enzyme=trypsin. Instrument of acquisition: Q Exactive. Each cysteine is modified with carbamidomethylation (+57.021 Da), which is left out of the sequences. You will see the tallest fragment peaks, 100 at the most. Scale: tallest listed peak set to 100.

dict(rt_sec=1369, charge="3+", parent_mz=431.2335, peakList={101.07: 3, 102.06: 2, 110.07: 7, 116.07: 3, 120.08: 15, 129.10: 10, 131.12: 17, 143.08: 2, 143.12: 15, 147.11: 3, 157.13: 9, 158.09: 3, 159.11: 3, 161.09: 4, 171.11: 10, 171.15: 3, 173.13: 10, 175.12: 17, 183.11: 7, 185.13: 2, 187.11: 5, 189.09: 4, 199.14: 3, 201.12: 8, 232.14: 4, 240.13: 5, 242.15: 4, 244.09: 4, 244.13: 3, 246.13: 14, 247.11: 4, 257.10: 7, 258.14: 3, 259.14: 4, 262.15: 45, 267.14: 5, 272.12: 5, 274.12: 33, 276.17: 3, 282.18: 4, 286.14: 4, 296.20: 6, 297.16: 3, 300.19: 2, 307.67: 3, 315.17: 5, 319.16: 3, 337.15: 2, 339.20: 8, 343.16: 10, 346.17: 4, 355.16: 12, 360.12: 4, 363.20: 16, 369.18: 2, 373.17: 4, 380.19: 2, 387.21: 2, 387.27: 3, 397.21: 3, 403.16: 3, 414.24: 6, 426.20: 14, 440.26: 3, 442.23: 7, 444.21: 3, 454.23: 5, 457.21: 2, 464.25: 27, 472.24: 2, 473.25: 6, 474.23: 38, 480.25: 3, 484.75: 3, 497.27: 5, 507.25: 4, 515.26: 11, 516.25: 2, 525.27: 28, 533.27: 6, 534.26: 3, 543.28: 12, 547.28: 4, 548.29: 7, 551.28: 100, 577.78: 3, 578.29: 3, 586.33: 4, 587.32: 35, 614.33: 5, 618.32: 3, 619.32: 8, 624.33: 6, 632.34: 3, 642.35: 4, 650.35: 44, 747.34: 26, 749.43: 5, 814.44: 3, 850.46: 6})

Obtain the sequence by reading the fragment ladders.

The precursor appears at m/z 431.2335 with charge 3+; its neutral mass is 1290.679 Da.

For the y series, read from the C-terminus and start from water plus a proton (19.018):
y1 175.12: +156.10 = R
y2 276.17: +101.05 = T
y3 363.20: +87.03 = S
y4 464.25: +101.05 = T
y5 551.28: +87.03 = S
y6 650.35: +99.07 = V
y8 850.46: +200.11 = tentatively L/I + S, or T + V, order unknown
From the final y ion to the whole peptide (MH+): 441.23 = a gap that this step does not resolve

b ions: N-terminus first, starting mass one proton (1.007):
b2 171.11: +170.10 = tentatively A + V, or G + L/I, order unknown
b3 286.14: +115.03 = D
b4 343.16: +57.02 = G
b5 442.23: +99.07 = V
b6 543.28: +101.05 = T
b7 642.35: +99.07 = V

Combined: <gap 170.10>DGVTVVSTSTR. These steps give only the mass of each gap.

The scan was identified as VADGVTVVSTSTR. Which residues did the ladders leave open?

170.10: VA, 170.106 by calculation
Peptide mass: 1290.678 Da (calculated).

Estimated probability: 99%
Peak labels:
* 143.12 = a2
* 158.09 = y1-NH3
* 171.11 = b2
* 175.12 = y1
* 244.09 = int ADG
* 258.14 = a3
* 259.14 = y2-NH3
* 267.14 = y5-H2O++
* 272.12 = int DGV
* 276.17 = y2
* 282.18 = int VTV-H2O
* 286.14 = b3
* 300.19 = int VTV
* 315.17 = a4
* 343.16 = b4
* 346.17 = y3-NH3
* 363.20 = y3
* 373.17 = int DGVT
* 414.24 = a5
* 442.23 = b5
* 464.25 = y4
* 525.27 = b6-H2O
* 533.27 = y5-H2O
* 534.26 = y5-NH3
* 543.28 = b6
* 551.28 = y5
* 624.33 = b7-H2O
* 632.34 = y6-H2O
* 642.35 = b7
* 650.35 = y6
* 850.46 = y8